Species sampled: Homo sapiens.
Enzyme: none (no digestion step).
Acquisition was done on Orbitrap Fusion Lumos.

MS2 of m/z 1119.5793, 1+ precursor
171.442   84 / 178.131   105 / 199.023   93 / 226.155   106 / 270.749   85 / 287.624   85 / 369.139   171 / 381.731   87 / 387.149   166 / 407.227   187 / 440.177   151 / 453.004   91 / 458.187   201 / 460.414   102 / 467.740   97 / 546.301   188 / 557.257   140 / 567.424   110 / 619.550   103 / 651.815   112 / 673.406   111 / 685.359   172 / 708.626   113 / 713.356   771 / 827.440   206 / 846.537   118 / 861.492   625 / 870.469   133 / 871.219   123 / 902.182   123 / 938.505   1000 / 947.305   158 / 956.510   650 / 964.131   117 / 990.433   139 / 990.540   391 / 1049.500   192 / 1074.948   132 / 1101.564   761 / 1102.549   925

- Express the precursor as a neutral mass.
  From (m/z − 1.00728) × 1 we get 1118.572 Da.

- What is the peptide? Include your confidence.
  {"EEQAVRPKY": "almost certain"}

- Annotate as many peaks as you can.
  407.227: y3+ | 861.492: y7+ | 990.540: y8+ | 387.149: b3+ | 458.187: b4+ | 557.257: b5+ | 713.356: b6+ | 938.505: b8+ | 546.301: y4-NH3+ | 440.177: b4-H2O+ | 685.359: a6+ | 1101.564: precursor-H2O+ | 1102.549: precursor-NH3+ | 226.155: int PK

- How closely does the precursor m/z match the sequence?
  The calculated m/z equals 1119.5793; accordingly, the error equals 0.0 ppm.

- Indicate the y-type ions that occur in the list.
  y3, y7 and y8.